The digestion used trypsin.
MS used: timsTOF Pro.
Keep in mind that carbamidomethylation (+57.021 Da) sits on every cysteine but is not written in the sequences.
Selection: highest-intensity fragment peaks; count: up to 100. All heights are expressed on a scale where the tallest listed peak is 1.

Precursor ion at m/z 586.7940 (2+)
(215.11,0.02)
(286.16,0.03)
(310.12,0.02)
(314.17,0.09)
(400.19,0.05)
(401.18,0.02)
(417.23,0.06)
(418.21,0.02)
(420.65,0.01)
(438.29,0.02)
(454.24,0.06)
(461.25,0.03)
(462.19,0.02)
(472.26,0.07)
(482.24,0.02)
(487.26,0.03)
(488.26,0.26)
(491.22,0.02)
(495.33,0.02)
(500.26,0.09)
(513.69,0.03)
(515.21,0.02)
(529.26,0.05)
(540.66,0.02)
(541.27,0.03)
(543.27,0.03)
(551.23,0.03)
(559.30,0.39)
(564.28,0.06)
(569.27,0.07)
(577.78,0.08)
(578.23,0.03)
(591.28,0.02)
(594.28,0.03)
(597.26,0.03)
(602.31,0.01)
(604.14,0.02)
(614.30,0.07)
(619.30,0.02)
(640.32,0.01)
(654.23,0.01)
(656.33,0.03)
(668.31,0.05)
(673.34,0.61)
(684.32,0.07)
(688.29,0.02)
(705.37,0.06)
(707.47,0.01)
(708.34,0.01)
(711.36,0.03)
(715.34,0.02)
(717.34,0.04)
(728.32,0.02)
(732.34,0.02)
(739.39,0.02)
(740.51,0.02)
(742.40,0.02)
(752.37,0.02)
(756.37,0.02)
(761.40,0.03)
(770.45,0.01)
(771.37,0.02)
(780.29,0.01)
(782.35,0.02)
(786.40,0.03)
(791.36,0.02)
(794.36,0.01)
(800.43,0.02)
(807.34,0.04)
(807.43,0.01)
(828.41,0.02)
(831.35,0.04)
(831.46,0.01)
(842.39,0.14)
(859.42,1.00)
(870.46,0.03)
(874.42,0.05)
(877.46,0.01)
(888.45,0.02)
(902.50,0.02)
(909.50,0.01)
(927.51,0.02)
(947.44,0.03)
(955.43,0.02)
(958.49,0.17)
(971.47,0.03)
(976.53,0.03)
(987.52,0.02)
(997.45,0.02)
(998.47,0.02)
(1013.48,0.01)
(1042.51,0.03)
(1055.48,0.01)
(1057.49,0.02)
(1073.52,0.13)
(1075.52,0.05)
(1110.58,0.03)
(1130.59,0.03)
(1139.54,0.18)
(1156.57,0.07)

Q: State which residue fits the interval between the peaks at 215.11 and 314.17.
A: gap=99.06; residue=valine (V); residue mass=99.07

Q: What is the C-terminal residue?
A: Arginine (R)

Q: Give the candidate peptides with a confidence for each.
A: VDVWNAANQR [0.99]

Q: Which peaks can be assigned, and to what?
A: y(3) +NQR 417.23, y(4) +A 488.26, y(5) +A 559.30, y(6) +N 673.34, y(7) +W 859.42, y(8) +V 958.49, y(9) +D 1073.52, b(2) +VD 215.11, b(3) +V 314.17, b(4) +W 500.26, b(5) +N 614.30, b(7) +AA 756.37, b(9) +NQ 998.47, y(2)-NH3 286.16, y(3)-NH3 400.19, y(7)-NH3 842.39, b(4)-H2O 482.24, b(5)-NH3 597.26, b(6)-NH3 668.31, a(4) 472.26, internal-DVW 401.18

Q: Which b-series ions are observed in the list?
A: b2, b3, b4, b5, b7 and b9.

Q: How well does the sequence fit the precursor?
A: The error is 0.0 ppm relative to the theoretical m/z of 586.7940.

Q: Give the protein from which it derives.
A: PDZ domain-containing protein (L917_08245, W2L8H7), residues 353 to 362; the same sequence is also encoded elsewhere (other genes: 5).